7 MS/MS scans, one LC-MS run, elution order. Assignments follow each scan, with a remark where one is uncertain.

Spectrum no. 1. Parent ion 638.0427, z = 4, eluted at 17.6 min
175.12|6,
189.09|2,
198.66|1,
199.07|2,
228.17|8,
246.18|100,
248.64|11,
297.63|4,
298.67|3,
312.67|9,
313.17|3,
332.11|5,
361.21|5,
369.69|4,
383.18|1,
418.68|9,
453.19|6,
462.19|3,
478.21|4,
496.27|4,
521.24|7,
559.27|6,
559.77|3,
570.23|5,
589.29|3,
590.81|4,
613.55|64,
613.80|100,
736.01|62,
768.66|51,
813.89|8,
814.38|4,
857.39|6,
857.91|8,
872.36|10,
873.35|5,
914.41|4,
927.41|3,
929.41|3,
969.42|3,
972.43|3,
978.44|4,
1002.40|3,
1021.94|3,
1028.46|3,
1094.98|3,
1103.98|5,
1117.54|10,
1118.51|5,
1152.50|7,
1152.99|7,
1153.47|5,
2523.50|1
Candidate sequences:
- GRRGS[Phospho]QNSSEHRPPASSTSEDVK, strong
Annotation: 189.09 ST internal, 228.17 y(2)-H2O, 246.18 y(2), 248.64 b(5)-H3PO4(2+), 297.63 b(5)(2+), 312.67 b(6)-H3PO4(2+), 332.11 SED internal, 361.21 y(3), 369.69 b(7)-H3PO4(2+), 383.18 y(7)(2+), 418.68 b(7)(2+), 453.19 b(8)-H2O(2+), 462.19 b(8)(2+), 478.21 b(12)(3+), 496.27 b(5)-H3PO4, 521.24 b(10)-H3PO4(2+), 559.27 y(11)(2+), 570.23 b(10)(2+), 613.55 precursor-H3PO4(4+), 613.80 precursor-H3PO4(4+) 13C, 768.66 b(21)(3+), 813.89 y(15)(2+), 857.39 y(16)(2+), 927.41 b(17)-H2O(2+), 978.44 y(18)(2+), 1021.94 b(19)-NH3(2+), 1094.98 b(20)(2+), 1117.54 y(11), 1152.50 b(21)(2+)

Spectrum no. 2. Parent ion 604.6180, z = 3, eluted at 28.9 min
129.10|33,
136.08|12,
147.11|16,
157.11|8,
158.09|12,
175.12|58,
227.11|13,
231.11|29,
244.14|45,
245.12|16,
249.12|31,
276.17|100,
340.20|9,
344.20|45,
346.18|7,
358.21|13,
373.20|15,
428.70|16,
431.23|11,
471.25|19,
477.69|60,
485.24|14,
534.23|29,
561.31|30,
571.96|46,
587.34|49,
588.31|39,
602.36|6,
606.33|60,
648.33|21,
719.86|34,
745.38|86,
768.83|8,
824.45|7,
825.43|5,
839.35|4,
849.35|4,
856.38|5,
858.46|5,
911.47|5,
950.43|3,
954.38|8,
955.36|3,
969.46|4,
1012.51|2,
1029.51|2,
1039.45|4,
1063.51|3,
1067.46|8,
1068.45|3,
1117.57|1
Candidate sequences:
- RRSESS[Phospho]GNLPSVADTR, very weak
- RRSES[Phospho]SGNLPSVADTR, very weak
- RRS[Phospho]ESSGNLPSVADTR, very weak
Annotation (top candidate): 157.11 b(2)(2+), 158.09 y(1)-NH3, 175.12 y(1), 244.14 RS internal, 276.17 y(2), 373.20 y(7)(2+), 428.70 b(8)-H3PO4(2+), 477.69 b(8)(2+), 485.24 b(9)-H3PO4(2+), 534.23 b(9)(2+), 571.96 precursor-H3PO4(3+), 648.33 y(6), 719.86 b(14)-H3PO4(2+), 745.38 y(7), 768.83 b(14)(2+), 858.46 y(8), 954.38 b(8), 1012.51 y(10)-NH3, 1067.46 b(9)

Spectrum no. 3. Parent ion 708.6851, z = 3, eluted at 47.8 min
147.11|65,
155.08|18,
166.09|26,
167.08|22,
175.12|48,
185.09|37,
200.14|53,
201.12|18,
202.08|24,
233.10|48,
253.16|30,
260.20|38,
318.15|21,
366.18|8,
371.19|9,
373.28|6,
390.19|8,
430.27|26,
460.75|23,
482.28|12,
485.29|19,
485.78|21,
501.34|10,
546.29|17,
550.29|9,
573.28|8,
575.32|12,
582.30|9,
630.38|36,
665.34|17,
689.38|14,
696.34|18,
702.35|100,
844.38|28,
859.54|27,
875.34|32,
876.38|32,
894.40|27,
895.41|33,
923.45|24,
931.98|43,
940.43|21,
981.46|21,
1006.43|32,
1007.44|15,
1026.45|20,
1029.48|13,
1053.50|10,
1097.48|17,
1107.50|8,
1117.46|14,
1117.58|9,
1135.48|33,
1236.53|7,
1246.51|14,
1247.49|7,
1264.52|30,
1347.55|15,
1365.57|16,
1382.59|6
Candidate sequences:
- EMEERMSLEETKEQILK at M+1, very strong
Annotation: 147.11 y(1), 201.12 SL internal, 233.10 a(2), 260.20 y(2), 371.19 EQI internal, 373.28 y(3), 430.27 y(7)(2+), 485.78 y(8)-H2O(2+), 501.34 y(4), 630.38 y(5), 665.34 y(16)(3+), 702.35 precursor-H2O(3+), 875.34 b(7)-H2O, 931.98 y(15)(2+), 1006.43 b(8), 1117.46 b(9)-H2O, 1135.48 b(9), 1246.51 b(10)-H2O, 1247.49 b(10)-NH3, 1264.52 b(10), 1347.55 b(11)-H2O, 1365.57 b(11)

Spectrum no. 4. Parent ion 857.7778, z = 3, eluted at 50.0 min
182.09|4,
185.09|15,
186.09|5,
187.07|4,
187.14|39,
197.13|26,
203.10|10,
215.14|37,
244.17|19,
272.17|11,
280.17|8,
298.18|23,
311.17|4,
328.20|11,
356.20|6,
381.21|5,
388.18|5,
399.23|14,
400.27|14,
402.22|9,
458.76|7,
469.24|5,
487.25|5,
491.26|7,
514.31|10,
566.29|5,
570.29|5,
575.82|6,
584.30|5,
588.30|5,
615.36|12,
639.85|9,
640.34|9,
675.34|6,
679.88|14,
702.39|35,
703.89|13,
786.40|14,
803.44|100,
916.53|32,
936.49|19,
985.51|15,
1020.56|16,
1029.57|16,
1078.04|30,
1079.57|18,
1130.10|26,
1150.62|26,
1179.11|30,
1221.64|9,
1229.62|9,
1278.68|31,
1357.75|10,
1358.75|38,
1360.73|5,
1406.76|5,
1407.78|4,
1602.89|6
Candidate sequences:
- LTTTGQVTS[Phospho]PVKGASFITSTNPRK, strong
- LTTTGQVT[Phospho]SPVKGASFITSTNPRK, very weak
Annotation (top candidate): 185.09 TT-H2O internal, 186.09 GQ internal, 187.14 a(2), 197.13 b(2)-H2O, 203.10 TT internal, 215.14 b(2), 298.18 b(3)-H2O, 388.18 TTGQ internal, 399.23 b(4)-H2O, 400.27 y(3), 402.22 y(7)(2+), 458.76 y(8)(2+), 514.31 y(4), 575.82 y(10)(2+), 584.30 b(6)-H2O, 615.36 y(5), 639.85 y(12)(2+), 702.39 y(6), 703.89 y(13)(2+), 786.40 y(7)-NH3, 803.44 y(7), 916.53 y(8), 985.51 y(18)(2+), 1078.04 y(20)(2+), 1079.57 y(21)-H3PO4(2+), 1130.10 y(22)-H3PO4(2+), 1150.62 y(10), 1179.11 y(22)(2+), 1221.64 y(11), 1229.62 y(23)(2+), 1278.68 y(12), 1406.76 y(13), 1602.89 y(15)

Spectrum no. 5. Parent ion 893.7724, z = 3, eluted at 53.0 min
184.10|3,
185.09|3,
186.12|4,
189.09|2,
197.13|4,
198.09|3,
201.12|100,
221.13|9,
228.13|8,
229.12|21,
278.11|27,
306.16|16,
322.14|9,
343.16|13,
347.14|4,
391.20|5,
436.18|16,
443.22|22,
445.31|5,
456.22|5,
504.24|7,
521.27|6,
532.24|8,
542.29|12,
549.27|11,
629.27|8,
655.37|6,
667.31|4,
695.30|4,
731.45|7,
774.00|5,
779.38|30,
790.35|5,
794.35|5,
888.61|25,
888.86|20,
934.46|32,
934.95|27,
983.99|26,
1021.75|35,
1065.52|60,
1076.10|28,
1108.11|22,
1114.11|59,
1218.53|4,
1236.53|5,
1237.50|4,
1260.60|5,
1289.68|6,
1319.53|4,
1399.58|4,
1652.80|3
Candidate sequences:
- SAYNIYVSESFQEAKDDSAQGKLK at M+1, strong
Annotation: 322.14 b(3), 391.20 YNI internal, 436.18 b(4), 445.31 y(4), 521.27 a(5), 532.24 b(5)-NH3, 549.27 b(5), 695.30 b(6)-NH3, 731.45 y(7), 934.46 y(17)(2+), 983.99 y(18)(2+), 1065.52 y(19)(2+), 1260.60 y(22)(2+), 1289.68 y(12)

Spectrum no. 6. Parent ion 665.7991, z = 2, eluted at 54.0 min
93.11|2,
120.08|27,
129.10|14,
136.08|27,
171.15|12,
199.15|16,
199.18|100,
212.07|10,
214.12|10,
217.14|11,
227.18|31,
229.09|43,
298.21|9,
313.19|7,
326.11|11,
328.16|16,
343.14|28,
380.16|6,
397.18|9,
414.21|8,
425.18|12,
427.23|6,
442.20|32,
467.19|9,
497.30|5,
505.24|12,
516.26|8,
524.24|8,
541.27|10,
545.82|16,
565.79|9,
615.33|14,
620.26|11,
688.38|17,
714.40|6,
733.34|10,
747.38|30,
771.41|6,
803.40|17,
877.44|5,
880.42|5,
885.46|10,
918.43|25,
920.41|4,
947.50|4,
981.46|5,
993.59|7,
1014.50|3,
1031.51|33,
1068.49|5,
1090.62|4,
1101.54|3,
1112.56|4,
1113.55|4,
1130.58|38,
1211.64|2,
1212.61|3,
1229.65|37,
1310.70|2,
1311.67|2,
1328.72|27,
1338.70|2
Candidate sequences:
- FDSTFIN[Deamidated]GDSAR, strong
Annotation: 120.08 imm F, 505.24 y(5), 620.26 y(6), 733.34 y(7), 880.42 y(8), 981.46 y(9), 1068.49 y(10)

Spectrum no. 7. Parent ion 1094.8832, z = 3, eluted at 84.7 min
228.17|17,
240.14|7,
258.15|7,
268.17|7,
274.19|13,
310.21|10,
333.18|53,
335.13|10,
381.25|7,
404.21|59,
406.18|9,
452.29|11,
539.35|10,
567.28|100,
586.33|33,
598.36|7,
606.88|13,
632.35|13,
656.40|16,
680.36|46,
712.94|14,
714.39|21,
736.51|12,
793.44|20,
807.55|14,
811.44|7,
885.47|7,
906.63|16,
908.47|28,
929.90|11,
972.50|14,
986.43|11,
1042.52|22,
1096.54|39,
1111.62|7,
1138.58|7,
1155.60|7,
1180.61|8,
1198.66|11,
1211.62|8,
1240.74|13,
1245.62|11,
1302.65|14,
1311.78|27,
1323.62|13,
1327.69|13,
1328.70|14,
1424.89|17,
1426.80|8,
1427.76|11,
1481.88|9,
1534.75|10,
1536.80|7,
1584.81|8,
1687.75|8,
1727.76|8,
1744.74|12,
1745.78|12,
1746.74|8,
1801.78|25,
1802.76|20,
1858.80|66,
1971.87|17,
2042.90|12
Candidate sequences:
- VKKPVIAAVNGYALGGGCE[Dehydrated]LAM[Oxidation]MCDIIYAGEK, weak
- VKKPVIAAVNGYALGGGCE[Dehydrated]LAMM[Oxidation]CDIIYAGEK, very weak
- VKKPVIAAVNGYALGGGCELAM[Oxidation]MCD[Dehydrated]IIYAGEK, very weak
Annotation (top candidate): 228.17 b(2), 258.15 y(2)-H2O, 310.21 PVI internal, 333.18 y(3), 335.13 NGY internal, 381.25 PVIA internal, 404.21 y(4), 406.18 NGYA internal, 452.29 PVIAA internal, 539.35 b(11)(2+), 567.28 y(5), 656.40 b(13)(2+), 680.36 y(6), 712.94 b(14)(2+), 736.51 b(7), 793.44 y(7), 807.55 b(8), 906.63 b(9), 908.47 y(8), 929.90 y(18)(2+), 986.43 y(19)(2+), 1240.74 b(12), 1245.62 b(25)(2+), 1311.78 b(13), 1424.89 b(14), 1481.88 b(15), 1687.75 y(15), 1744.74 y(16), 1801.78 y(17), 1858.80 y(18), 1971.87 y(19), 2042.90 y(20)

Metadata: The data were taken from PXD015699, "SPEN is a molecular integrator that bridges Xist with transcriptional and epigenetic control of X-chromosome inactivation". Species sampled: Mus musculus. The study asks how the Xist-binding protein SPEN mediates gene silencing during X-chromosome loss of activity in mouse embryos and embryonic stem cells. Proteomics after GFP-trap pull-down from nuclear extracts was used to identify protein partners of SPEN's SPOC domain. The sample: material: nuclear extract; extract: GFP-trap immunoprecipitate. Proteins were subjected to digestion with trypsin. Run on Q Exactive HF-X, fragmented with HCD.